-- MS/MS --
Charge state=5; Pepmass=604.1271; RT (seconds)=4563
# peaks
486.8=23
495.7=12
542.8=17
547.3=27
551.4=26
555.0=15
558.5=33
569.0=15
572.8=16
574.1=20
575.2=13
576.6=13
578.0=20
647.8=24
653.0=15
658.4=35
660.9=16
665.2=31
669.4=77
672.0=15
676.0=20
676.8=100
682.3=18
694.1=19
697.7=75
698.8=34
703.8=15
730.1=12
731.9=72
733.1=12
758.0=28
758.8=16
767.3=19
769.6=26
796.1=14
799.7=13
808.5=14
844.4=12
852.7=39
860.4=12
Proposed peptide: DDLSKRTQELKSTYYSERLSKLLRS (fairly confident)
Chemical formula: C130H218N38O44; Theoretical neutral mass: 3015.5989 Da; Precursor error: +0.1 ppm; Intensity explained: 4%; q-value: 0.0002; Protein match: Acetyl-CoA carboxylase (cut6, P78820); Species: Schizosaccharomyces pombe
Fragment annotation:
mz,ion
758.0,y12 2+
808.5,y13 2+

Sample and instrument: Source species: Schizosaccharomyces pombe OY26. Recorded for this sample: strain: oy26; material: whole cell lysate; extract: in-gel digest with AspN. The proteins were cleaved with Asp-N. Spectra were recorded on LTQ Orbitrap Elite using CID fragmentation. Fragment tolerance: 0.5 m/z.